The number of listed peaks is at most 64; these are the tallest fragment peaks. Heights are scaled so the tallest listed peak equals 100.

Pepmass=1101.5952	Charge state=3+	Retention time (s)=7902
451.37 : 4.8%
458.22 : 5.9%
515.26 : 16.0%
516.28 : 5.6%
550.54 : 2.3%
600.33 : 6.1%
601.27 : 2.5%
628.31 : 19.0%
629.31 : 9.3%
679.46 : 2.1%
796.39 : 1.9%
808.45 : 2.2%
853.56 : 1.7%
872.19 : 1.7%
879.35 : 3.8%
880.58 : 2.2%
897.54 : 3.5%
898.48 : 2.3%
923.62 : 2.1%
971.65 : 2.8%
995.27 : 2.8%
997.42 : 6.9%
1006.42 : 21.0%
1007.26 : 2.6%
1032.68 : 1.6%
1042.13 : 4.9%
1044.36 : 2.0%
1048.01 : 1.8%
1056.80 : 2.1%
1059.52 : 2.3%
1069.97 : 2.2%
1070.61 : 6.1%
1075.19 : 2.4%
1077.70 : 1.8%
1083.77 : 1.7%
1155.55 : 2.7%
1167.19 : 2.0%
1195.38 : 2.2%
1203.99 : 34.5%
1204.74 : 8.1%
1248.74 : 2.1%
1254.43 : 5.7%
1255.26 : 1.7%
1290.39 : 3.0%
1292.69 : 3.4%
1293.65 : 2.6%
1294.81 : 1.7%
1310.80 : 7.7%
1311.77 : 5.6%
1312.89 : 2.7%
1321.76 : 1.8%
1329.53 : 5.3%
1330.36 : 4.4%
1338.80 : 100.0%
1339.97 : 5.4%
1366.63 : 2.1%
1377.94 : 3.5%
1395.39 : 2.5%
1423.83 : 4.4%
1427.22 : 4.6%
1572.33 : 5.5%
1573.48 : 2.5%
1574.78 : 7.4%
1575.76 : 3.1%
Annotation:
m/z 451.37: y1
m/z 550.54: y2
m/z 679.46: y3
m/z 808.45: y4
m/z 971.65: y5
m/z 1310.80: y8
m/z 1006.42: y12++
m/z 1203.99: y17++
m/z 1254.43: y18++
m/z 458.22: b3
m/z 515.26: b4
m/z 628.31: b5
m/z 796.39: b7
m/z 897.54: b8
m/z 1292.69: b13
m/z 600.33: a5
m/z 516.28: b4 isotope
m/z 629.31: b5 isotope
m/z 898.48: b8 isotope
m/z 1293.65: b13 isotope
m/z 1311.77: y8 isotope
Peptide call: (ac)-MFHGIPATPGIGAPGNK(tmtpro)PELYEEVK(tmtpro)
Confidence: high
Other candidates: none in contention
Modified residues: acetylation on the N-terminus, a TMTpro tag on K17 and a TMTpro tag on K25
Molecular formula: C139[13C]14H238N32[15N]4O42S
Error: -0.9 ppm
Intensity explained: 41%
Species: Homo sapiens
Order not shown by the fragments: M1-H3, P6-A7, P9-A13, P14-K17, P18-L20

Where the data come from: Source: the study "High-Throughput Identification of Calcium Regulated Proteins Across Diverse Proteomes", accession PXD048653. Biological source: Homo sapiens. Experimental condition: strain: HEK293T; material: cell lysate, soluble fraction after heating; treatment: thermal gradient 42-62 °C (PISA); fraction: 3. Digestion was done with trypsin. Setup: Orbitrap Eclipse, CID. The fragment scans are low resolution (about ±0.5 m/z).